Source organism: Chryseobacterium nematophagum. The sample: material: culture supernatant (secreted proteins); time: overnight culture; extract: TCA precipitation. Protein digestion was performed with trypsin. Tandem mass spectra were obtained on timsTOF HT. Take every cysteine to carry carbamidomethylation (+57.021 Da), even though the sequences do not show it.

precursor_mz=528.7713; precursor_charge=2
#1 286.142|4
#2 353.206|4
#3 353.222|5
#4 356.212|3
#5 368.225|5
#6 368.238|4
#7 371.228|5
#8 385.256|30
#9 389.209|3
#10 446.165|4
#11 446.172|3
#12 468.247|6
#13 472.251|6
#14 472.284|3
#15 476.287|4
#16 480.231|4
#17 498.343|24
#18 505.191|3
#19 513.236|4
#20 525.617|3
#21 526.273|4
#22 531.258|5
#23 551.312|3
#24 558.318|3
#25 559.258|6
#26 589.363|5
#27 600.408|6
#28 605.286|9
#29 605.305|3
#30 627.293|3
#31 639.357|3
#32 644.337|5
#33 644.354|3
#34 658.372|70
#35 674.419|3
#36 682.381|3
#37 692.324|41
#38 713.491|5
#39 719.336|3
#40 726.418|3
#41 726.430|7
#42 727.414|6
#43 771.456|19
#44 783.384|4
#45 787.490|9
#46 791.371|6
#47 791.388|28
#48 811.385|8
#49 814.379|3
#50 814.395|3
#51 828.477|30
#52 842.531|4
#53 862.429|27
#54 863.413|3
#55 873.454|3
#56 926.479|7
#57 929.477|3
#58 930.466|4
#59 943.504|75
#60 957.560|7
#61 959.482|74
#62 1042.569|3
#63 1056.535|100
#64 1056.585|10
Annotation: y(5) (605.286), y(6) (692.324), y(7) (791.388), b(8) (811.385), y(8) (862.429), y(9) (959.482), precursor (1056.535)
Matches:
1. PPAVSTEEAR - 99%
Calculated monoisotopic mass: 1055.5247 Da; Precursor error: +3.1 ppm; Cleavages seen: 6 of 9; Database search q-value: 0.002; Protein's organism: Chryseobacterium nematophagum; Order taken from the database: T6-E8, A9-R10